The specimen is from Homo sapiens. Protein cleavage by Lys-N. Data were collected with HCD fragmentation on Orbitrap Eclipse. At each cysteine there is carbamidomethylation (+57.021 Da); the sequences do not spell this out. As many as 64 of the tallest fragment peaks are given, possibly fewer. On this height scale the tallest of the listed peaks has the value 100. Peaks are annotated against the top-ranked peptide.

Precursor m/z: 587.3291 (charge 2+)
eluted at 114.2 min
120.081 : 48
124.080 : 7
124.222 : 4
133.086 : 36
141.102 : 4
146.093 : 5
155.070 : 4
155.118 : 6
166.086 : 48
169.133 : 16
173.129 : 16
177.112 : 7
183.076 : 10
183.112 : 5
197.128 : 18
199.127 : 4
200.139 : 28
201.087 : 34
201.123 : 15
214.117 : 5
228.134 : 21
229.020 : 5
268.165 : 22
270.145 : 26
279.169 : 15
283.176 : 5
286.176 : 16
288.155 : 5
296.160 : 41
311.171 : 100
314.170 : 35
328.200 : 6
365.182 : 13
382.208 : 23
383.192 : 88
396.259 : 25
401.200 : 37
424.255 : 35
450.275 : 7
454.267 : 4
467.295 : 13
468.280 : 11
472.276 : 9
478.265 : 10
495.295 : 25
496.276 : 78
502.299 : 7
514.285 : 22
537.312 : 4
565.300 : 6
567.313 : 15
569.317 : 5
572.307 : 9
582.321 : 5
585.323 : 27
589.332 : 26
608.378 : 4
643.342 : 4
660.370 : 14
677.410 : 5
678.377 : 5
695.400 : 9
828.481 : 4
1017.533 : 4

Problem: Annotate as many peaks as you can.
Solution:
- y1, 166.086
- y2, 279.169
- y5, 589.332
- y6, 660.370
- b2, 201.087
- b3, 314.170
- b4, 401.200
- b5, 514.285
- b6, 585.323
- y5-NH3, 572.307
- y6-NH3, 643.342
- b2-H2O, 183.076
- b3-H2O, 296.160
- b4-H2O, 383.192
- b5-H2O, 496.276
- b6-H2O, 567.313
- a3, 286.176
- internal-PV-CO, 169.133
- internal-SL-CO, 173.129
- internal-SL-H2O, 183.112
- internal-PV, 197.128
- internal-NI-CO, 200.139
- internal-SL, 201.123
- internal-VN, 214.117
- internal-NI, 228.134
- internal-APV, 268.165
- internal-SLS-H2O, 270.145
- internal-SLS, 288.155
- internal-PVN, 311.171
- internal-APVN, 382.208
- internal-PVNI, 424.255
- immonium F, 120.081

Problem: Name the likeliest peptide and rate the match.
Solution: (+42.01)-ASLSLAPVNIF [very strong]